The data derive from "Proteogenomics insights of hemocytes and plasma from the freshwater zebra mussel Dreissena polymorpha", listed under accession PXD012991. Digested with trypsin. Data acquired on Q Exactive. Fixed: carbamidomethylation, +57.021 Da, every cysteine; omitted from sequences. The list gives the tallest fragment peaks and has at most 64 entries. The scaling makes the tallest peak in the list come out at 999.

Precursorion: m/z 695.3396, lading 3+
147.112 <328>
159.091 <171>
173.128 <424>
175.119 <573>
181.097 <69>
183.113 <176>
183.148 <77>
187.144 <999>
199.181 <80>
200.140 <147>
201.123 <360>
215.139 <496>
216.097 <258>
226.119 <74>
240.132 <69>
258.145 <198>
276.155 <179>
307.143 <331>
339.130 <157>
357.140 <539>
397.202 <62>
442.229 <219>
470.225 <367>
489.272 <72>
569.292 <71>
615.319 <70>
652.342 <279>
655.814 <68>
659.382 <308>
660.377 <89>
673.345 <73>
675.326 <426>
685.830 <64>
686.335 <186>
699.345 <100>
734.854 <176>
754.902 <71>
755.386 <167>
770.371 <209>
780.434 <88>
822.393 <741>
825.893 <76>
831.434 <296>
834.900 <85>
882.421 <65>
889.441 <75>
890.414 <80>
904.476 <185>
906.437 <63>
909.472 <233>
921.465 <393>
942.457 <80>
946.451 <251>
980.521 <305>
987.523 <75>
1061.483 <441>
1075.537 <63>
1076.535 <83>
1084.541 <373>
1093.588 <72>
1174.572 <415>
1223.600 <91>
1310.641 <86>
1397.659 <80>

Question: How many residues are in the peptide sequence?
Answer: It has 19 residues.

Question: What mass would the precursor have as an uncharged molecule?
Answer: A neutral mass of 2082.997 Da follows from (m/z − 1.00728) × 3.

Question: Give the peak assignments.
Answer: [(147.112, "y1"), (276.155, "y2"), (904.476, "y7"), (1076.535, "y9"), (1223.600, "y10"), (1310.641, "y11"), (655.814, "y11++"), (1397.659, "y12"), (699.345, "y12++"), (734.854, "y13++"), (770.371, "y14++"), (834.900, "y15++"), (942.457, "y17++"), (201.123, "b2"), (258.145, "y2-H2O"), (825.893, "y15-H2O++"), (890.414, "y16-NH3++"), (183.113, "b2-H2O"), (173.128, "a2")]

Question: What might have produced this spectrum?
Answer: LSSQEAASSFGDDRMLIEK
Reliability: confident, 99%
Other contenders: none found

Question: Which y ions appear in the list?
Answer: y1, y2, y7, y9, y10, y11, y12, y13, y14, y15 and y17.